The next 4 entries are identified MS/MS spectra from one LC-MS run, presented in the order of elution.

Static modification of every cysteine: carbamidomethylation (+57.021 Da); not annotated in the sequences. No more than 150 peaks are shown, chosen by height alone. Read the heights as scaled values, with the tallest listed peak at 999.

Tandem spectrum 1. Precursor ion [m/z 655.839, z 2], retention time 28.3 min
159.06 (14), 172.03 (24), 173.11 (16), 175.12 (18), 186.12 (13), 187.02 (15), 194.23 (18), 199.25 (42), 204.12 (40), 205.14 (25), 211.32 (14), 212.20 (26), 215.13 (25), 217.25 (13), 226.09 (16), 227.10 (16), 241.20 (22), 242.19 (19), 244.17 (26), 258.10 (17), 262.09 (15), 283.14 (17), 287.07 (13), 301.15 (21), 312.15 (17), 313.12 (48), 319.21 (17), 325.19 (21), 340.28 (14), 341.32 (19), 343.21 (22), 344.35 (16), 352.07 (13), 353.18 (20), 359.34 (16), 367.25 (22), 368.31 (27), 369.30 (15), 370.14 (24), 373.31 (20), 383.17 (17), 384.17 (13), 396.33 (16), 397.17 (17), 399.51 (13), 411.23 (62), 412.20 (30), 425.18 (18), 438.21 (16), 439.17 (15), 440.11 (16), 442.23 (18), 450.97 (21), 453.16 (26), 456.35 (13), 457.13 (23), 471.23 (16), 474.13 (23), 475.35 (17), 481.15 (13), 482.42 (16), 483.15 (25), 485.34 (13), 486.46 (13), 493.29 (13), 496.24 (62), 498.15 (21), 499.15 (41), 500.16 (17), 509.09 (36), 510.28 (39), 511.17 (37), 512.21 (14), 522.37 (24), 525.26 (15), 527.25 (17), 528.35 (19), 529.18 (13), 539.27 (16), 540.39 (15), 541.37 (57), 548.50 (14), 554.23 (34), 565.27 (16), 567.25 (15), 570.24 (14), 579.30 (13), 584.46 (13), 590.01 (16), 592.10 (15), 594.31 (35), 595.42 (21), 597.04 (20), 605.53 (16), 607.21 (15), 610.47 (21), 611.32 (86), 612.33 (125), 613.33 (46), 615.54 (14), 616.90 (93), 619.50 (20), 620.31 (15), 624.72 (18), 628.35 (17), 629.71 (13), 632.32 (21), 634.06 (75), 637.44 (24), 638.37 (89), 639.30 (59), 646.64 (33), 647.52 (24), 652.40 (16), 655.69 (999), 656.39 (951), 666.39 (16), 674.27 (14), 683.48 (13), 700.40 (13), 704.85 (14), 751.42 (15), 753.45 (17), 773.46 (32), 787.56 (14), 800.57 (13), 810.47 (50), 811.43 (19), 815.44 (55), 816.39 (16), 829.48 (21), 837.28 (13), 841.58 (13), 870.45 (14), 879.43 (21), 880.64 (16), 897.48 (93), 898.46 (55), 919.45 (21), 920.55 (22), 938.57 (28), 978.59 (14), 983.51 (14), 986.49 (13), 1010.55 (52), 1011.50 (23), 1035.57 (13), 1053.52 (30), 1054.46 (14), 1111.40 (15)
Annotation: {"175.12": "y1", "241.20": "b2-NH3", "258.10": "b2", "373.31": "b3", "457.13": "b4-NH3", "474.13": "b4", "496.24": "y4", "611.32": "y5", "700.40": "b6", "815.44": "b7", "816.39": "b7 isotope", "938.57": "y8", "978.59": "b8", "1053.52": "y9", "1054.46": "y9 isotope"}
Peptide call: TRDTIIDYTGR
Confidence: near certain
Formula: C55H91N17O20
Cleavages seen: 7 of 10

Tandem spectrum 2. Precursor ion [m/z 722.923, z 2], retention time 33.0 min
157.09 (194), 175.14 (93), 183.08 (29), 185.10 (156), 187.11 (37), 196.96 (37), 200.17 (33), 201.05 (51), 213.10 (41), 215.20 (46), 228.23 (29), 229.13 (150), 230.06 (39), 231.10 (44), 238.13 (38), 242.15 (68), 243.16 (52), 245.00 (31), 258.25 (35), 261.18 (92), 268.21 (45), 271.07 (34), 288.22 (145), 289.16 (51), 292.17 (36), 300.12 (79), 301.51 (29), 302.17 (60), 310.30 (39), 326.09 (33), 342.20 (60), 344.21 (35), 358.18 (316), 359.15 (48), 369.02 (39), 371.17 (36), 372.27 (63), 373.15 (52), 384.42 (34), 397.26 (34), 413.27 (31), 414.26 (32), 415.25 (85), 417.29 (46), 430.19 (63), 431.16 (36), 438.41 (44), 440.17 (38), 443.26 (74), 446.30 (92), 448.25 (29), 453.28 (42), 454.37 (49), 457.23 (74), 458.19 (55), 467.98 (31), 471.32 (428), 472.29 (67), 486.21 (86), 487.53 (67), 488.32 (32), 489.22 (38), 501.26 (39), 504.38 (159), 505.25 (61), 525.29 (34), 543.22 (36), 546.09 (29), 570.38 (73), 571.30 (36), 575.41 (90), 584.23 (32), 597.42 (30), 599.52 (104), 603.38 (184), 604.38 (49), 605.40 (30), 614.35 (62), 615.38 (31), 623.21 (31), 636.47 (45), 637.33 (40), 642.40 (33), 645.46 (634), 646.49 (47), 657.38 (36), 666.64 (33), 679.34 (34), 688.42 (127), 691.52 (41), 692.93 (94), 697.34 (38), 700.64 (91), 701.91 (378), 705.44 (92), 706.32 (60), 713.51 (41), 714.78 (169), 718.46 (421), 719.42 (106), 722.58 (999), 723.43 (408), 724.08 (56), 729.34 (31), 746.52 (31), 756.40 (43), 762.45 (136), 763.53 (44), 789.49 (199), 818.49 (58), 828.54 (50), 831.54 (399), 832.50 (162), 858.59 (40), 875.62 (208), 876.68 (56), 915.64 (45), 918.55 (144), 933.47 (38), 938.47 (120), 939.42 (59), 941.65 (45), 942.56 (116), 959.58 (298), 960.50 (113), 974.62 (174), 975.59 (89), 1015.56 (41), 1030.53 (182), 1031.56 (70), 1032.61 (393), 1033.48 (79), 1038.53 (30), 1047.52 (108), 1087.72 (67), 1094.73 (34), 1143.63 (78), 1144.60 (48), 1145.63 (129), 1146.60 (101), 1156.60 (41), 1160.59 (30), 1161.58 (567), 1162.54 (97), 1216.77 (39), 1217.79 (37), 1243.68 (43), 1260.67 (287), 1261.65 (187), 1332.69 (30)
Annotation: {"201.05": "a2", "229.13": "b2", "261.18": "y2", "358.18": "b3", "359.15": "b3 isotope", "443.26": "a4", "471.32": "y4", "472.29": "y4 isotope", "570.38": "b5", "571.30": "b5 isotope", "599.52": "y5", "762.45": "y6", "763.53": "y6 isotope", "818.49": "a7", "828.54": "b7-H2O", "858.59": "y7-NH3", "875.62": "y7", "876.68": "y7 isotope", "974.62": "y8 or b8", "1087.72": "y9", "1216.77": "y10", "1217.79": "y10 isotope"}
Peptide call: IDEIVLYKPLNK
Confidence: near certain
Formula: C68H113N15O19
Cleavages seen: 7 of 11

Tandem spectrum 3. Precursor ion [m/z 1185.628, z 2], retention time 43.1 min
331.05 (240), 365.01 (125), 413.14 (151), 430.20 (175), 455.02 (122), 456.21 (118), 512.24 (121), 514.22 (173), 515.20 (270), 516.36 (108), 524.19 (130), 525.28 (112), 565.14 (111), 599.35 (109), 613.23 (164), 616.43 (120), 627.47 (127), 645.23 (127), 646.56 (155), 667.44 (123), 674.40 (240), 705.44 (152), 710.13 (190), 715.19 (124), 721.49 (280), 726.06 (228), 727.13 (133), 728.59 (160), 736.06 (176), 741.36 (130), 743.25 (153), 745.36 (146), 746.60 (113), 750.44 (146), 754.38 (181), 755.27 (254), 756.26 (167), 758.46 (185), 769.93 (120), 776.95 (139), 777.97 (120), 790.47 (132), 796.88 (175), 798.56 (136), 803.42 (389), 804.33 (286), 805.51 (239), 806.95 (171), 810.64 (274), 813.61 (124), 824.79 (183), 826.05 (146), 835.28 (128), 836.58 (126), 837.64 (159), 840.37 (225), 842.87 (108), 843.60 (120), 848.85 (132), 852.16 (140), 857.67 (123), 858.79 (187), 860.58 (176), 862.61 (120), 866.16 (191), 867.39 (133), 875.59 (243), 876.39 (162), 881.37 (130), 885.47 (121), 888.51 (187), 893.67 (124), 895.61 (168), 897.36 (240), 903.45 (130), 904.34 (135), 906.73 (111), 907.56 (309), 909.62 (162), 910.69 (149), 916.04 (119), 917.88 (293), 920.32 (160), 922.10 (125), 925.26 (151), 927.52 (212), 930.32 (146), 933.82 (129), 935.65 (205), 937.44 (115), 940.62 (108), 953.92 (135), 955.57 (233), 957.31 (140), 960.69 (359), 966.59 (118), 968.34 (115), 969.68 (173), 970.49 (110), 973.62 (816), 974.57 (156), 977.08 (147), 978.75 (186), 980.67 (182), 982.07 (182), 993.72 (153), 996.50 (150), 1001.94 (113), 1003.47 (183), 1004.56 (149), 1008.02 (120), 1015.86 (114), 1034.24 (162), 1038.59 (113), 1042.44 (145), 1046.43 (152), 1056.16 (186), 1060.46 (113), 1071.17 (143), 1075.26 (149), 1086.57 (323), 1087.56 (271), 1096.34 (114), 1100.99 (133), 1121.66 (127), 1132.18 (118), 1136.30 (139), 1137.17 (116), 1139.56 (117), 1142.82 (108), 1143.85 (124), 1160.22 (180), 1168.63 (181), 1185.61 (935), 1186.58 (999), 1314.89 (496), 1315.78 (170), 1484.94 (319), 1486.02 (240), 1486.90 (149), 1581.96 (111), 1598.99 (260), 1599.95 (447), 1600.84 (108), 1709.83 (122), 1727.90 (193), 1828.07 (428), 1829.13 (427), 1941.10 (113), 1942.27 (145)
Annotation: {"331.05": "b3", "413.14": "b4-NH3", "430.20": "b4", "616.43": "a6", "627.47": "b6-NH3", "674.40": "y6", "754.38": "b7-H2O", "755.27": "b7-NH3", "803.42": "y7", "955.57": "y9-H2O", "973.62": "y9", "974.57": "y9 isotope", "1038.59": "b10-H2O", "1086.57": "y10", "1087.56": "y10 isotope", "1168.63": "b11-NH3 or y11-NH3", "1314.89": "y12", "1315.78": "y12 isotope", "1484.94": "y14", "1486.02": "y14 isotope", "1598.99": "y15", "1828.07": "y17", "1829.13": "y17 isotope", "1941.10": "y18", "1942.27": "y18 isotope"}
Peptide call: SNEVLTQNGIEVIGIEASELVR
Confidence: very likely
Formula: C101H172N28O37
Cleavages seen: 10 of 21

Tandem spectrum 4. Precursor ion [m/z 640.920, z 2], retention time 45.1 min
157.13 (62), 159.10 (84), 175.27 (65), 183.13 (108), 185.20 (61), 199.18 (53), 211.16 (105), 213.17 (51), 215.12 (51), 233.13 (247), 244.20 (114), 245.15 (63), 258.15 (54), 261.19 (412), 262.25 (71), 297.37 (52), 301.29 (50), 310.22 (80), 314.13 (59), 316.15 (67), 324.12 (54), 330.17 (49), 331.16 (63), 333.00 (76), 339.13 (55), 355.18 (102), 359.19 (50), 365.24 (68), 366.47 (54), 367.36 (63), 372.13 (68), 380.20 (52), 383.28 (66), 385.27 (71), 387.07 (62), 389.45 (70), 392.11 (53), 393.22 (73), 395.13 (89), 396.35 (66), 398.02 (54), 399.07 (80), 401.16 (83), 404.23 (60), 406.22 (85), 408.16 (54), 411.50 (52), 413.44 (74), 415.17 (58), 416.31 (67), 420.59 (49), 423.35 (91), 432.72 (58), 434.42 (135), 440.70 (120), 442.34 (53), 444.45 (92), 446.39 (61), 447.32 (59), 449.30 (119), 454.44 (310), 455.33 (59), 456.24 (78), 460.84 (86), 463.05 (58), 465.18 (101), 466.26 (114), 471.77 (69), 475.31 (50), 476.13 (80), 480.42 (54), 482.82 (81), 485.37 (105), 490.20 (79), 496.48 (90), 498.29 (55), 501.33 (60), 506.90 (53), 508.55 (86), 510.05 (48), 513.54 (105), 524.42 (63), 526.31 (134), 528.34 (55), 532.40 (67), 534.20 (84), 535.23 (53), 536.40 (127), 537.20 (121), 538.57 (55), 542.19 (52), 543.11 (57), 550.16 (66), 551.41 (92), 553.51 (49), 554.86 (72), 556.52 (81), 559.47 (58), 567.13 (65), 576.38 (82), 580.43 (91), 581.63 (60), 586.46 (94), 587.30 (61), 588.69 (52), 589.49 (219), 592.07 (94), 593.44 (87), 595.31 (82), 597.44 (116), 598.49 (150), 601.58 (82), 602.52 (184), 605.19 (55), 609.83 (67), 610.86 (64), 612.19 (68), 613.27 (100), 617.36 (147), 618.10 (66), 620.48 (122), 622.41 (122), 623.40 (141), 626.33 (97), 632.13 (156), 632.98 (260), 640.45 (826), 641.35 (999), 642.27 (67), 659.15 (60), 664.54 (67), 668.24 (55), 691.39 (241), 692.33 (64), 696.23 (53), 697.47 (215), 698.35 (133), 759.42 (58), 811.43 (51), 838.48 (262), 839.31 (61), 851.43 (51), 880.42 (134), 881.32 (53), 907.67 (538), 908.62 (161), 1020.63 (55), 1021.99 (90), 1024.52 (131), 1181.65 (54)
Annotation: {"233.13": "a2", "244.20": "y2", "261.19": "b2", "372.13": "y3", "454.44": "y8^2", "485.37": "y4", "598.49": "y5", "632.13": "parent-H2O^2", "697.47": "y6", "907.67": "y8", "908.62": "y8 isotope", "1020.63": "y9"}
Peptide call: FIIPIVLLQPK
Confidence: near certain
Formula: C65H109N13O13
Cleavages seen: 7 of 10

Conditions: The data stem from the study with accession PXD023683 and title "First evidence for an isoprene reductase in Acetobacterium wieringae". Experimental condition: organism: enrichment culture (Acetobacterium wieringae and Comamonas sp.); material: cells; medium: H2/bicarbonate minimal medium; treatment: isoprene; time: 10 days. Digestion was done with trypsin. Measured on Orbitrap Fusion Lumos (HCD). Fragment m/z values are accurate only to about 0.5.